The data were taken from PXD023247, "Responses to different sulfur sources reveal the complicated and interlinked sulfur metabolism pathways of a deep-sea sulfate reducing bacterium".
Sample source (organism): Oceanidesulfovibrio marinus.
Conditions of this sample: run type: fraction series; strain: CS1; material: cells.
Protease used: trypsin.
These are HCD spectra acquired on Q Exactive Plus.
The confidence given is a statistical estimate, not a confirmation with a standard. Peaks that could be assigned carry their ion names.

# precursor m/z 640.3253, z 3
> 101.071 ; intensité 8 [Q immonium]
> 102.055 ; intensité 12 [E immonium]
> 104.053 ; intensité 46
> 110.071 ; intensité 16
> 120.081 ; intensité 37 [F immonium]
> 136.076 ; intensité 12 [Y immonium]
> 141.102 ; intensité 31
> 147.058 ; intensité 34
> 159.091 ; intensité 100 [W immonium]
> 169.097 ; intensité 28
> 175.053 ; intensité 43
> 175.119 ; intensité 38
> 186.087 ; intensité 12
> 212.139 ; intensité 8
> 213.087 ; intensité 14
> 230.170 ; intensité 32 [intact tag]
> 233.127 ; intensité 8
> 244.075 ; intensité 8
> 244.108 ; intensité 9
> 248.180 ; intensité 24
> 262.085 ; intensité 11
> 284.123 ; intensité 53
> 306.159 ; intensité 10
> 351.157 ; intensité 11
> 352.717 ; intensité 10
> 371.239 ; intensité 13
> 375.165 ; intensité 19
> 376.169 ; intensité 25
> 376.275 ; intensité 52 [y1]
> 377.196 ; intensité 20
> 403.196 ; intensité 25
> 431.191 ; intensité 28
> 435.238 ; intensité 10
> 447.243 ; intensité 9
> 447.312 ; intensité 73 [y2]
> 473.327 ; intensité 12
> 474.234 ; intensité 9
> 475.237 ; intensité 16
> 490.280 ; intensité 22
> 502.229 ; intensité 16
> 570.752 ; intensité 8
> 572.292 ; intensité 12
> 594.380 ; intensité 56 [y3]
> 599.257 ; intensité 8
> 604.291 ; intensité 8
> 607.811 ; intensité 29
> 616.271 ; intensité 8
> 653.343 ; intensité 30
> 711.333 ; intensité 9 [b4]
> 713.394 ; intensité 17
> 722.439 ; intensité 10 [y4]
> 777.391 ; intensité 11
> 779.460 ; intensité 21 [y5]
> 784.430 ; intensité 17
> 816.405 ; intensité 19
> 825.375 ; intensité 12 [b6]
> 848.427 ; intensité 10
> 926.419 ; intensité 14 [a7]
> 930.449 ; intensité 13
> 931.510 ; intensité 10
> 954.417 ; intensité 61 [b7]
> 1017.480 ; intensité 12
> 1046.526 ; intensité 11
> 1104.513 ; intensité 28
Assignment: (+229.16)-YGTC(+57.02)GGEWGQFAK(+229.16) (prob. 99%)
Formula: C81[13C]8H129N19[15N]2O24S
Error: +4.8 ppm
Bond coverage: 8 of 12
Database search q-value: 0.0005
Protein match: D-lactate dehydrogenase (cytochrome) (DQK91_07970, A0A6P1ZIW2)
Residues: 430-442
Organism: Oceanidesulfovibrio marinus
Neutral mass: 1917.954 Da
Residues whose order the peaks leave open: Y1-C4